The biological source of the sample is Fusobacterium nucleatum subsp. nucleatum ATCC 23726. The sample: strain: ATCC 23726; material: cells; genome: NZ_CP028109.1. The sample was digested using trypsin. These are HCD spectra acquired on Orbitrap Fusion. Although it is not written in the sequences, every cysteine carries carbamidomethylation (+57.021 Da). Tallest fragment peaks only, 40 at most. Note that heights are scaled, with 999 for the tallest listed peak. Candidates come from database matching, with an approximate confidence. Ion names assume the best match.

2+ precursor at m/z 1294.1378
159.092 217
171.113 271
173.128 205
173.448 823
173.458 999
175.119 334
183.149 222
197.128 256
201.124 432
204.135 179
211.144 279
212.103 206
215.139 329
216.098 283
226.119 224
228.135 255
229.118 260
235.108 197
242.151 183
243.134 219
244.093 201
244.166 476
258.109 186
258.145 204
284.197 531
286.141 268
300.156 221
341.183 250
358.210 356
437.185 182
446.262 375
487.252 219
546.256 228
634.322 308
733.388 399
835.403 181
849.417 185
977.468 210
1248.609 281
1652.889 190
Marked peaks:
- b2, 171.113
- y2, 244.166
- AGE internal, 258.109
- b3, 284.197
- GEI internal, 300.156
- y3-NH3, 341.183
- y3, 358.210
- y4, 487.252
- y5, 634.322
- y6, 733.388
- b8, 835.403
- y8, 977.468
- y11, 1248.609
ID: VAIMYAGEIVEYGTLEDVFENPK (prob. 0.90)
Monoisotopic mass: 2586.2564 Da | Precursor mass error: +1.8 ppm | Backbone bonds with an ion: 10 of 22 | Protein match: ABC transporter, ATP-binding protein (oppD2, D5RBV0) | Protein's organism: Fusobacterium nucleatum | Neutral mass: 2586.261 Da